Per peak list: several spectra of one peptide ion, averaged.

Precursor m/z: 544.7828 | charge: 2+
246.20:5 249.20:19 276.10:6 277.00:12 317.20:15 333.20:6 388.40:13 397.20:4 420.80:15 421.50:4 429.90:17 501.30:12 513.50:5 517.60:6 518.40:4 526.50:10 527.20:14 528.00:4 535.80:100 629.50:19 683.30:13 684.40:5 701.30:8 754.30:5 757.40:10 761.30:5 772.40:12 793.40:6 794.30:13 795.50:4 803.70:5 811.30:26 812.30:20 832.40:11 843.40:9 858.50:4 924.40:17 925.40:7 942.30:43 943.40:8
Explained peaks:
246.20: y2 +VK
317.20: y3 +A
388.40: y4 +A
501.30: y5 +L
629.50: y6 +Q
757.40: y7 +Q
858.50: y8 +T
429.90: y8++
701.30: b6
772.40: b7 +A
843.40: b8 +A
942.30: b9 +V
420.80: y8-H2O++
683.30: b6-H2O
754.30: b7-H2O
924.40: b9-H2O
535.80: prec-H2O++
943.40: b9 13C
Likeliest peptide: DDTQQLAAVK
Chance of being right: 99%
Cleavages seen: 8 of 9
Protein match: 5'-3' exoribonuclease 1 (exo2, P40383)
Residues: 1057-1066
Organism: Schizosaccharomyces pombe
Stretches of unproven order: none

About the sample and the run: The sample originates from Schizosaccharomyces pombe. Acquired with CID fragmentation. Low-resolution MS/MS; allow 0.5 m/z on fragment masses.